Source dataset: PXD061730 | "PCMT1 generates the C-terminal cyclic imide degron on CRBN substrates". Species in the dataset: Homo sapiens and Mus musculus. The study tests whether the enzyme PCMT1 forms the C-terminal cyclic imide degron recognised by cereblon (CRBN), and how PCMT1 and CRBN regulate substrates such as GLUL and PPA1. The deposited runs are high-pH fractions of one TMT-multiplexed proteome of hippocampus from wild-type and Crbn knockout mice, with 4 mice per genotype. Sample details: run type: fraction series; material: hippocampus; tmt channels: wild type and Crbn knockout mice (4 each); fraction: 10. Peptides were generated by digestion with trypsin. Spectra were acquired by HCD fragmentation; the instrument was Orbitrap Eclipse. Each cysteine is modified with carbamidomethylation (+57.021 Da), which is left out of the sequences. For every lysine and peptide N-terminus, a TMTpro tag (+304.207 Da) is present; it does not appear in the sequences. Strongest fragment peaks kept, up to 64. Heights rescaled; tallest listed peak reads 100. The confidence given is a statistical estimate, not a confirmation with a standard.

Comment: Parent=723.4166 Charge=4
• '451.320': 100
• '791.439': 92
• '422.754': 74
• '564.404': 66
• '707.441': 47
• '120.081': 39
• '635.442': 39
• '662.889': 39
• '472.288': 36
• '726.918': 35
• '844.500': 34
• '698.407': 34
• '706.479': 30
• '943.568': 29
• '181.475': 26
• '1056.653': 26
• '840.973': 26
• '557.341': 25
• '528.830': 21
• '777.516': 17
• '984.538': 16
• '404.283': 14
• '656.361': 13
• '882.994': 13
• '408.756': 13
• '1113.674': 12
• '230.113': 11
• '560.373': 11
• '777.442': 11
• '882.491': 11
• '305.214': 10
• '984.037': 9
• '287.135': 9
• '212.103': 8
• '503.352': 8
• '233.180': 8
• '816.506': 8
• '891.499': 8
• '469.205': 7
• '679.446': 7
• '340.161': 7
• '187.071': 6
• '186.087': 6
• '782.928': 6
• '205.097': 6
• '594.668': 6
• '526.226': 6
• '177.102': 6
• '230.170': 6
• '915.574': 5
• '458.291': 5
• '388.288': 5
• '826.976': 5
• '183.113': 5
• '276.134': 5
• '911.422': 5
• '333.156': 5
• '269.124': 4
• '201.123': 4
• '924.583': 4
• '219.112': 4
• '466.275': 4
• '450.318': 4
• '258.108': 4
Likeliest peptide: VVGFHVLGPNAGEVTQGFAAALK
Conf.: 0.99
Modified residues: only the fixed ones
Theoretical neutral mass: 2889.6362 Da
Share of listed intensity explained: 90%
Backbone bonds with an ion: 20 of 22
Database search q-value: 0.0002
Order not shown by the fragments: P9-N10, Q16-G17
Peaks accounted for:
immonium F: 120.081
internal GF-CO: 177.102
internal VT-H2O: 183.113
internal NA: 186.087
internal GE: 187.071
internal VT: 201.123
internal GF: 205.097
internal PN: 212.103
internal FA: 219.112
internal TQ: 230.113
internal AGE: 258.108
internal GPN: 269.124
internal GFA: 276.134
internal TQG: 287.135
tag ion: 305.214
internal QGF: 333.156
internal GPNA: 340.161
b1: 404.283
b5++: 422.754
y1: 451.320
internal PNAGE: 469.205
b6++: 472.288
b2: 503.352
b7++: 528.830
b8++: 557.341
b3: 560.373
y2: 564.404
y3: 635.442
b10++: 662.889
a4: 679.446
b11++: 698.407
y4: 706.479
b4: 707.441
b12++: 726.918
y5: 777.516
b13-NH3++: 782.928
b13++: 791.439
a5: 816.506
b14++: 840.973
b5: 844.500
b15-H2O++: 882.491
b15-H2O++ isotope: 882.994
b15++: 891.499
a6: 915.574
y6: 924.583
b6: 943.568
b17++: 984.037
b17++ isotope: 984.538
b7: 1056.653
b8: 1113.674